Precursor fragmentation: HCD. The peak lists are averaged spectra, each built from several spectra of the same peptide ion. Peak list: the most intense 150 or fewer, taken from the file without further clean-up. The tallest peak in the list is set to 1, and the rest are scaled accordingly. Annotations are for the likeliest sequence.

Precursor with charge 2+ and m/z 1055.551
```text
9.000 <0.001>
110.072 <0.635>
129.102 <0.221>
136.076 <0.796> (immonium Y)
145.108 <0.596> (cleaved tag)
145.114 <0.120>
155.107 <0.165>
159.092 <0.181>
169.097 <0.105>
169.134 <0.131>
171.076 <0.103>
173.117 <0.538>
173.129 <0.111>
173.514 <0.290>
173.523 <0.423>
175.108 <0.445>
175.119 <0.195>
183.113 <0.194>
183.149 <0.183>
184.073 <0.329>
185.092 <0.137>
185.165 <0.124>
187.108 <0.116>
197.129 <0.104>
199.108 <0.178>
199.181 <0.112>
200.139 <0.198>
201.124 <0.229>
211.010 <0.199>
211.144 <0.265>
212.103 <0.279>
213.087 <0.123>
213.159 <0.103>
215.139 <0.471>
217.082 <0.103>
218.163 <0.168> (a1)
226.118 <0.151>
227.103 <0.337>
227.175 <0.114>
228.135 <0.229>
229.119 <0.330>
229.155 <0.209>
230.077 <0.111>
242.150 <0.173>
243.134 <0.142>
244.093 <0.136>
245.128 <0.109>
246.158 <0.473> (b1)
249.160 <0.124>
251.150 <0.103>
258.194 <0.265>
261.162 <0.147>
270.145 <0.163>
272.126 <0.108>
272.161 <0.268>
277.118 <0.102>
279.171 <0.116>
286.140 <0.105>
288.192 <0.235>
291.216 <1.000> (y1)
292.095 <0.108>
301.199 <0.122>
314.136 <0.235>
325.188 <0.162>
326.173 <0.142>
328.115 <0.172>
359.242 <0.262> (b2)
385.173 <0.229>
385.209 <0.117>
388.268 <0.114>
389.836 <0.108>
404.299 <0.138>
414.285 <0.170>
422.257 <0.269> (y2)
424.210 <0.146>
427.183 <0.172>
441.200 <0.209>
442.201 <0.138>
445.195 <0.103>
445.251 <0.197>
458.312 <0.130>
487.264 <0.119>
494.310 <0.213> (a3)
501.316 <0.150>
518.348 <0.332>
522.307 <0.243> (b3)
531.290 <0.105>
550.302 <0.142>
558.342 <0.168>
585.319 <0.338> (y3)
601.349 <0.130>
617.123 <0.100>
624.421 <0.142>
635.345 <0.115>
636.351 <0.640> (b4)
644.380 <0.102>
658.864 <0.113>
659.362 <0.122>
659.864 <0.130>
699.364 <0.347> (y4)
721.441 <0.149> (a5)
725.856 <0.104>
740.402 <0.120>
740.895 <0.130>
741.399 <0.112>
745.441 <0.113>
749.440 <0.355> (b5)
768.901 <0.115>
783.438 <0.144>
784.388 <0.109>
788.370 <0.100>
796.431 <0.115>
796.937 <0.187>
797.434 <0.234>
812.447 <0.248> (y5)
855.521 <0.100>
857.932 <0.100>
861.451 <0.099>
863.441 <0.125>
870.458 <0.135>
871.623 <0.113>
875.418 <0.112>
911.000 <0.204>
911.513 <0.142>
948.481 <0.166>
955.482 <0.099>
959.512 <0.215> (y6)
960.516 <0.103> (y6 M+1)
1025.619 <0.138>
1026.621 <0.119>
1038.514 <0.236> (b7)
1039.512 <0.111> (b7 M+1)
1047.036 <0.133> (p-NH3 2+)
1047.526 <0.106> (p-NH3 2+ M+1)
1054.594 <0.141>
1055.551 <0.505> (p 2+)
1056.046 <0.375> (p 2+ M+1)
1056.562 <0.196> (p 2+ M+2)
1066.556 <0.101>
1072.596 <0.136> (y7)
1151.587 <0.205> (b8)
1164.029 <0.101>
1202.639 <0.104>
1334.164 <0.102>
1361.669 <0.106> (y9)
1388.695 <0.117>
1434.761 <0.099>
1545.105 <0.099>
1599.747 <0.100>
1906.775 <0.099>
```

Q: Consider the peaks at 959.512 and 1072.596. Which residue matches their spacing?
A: The gap amounts to 113.084; the matching residue is leucine or isoleucine (L/I) at residue mass 113.084.

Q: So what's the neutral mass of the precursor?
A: The calculation (m/z − 1.00728) × 2 returns 2109.087 Da.

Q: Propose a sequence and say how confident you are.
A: (+144.10)-TLYNLC(+57.02)ELFLNYMK(+144.10)
Match probability: 99%
Not ruled out: n/a

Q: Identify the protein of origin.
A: Uncharacterized protein PF3D7_1446700 (PF14_0444, Q8IL06), residues 79 to 92.

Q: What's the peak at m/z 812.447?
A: For m/z 812.447, the assignment is y5: the last 5 residues (LNYMK), charge 1+.

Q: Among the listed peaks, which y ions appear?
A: y1, y2, y3, y4, y5, y6, y7 and y9.

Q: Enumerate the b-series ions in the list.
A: b1, b2, b3, b4, b5, b7 and b8.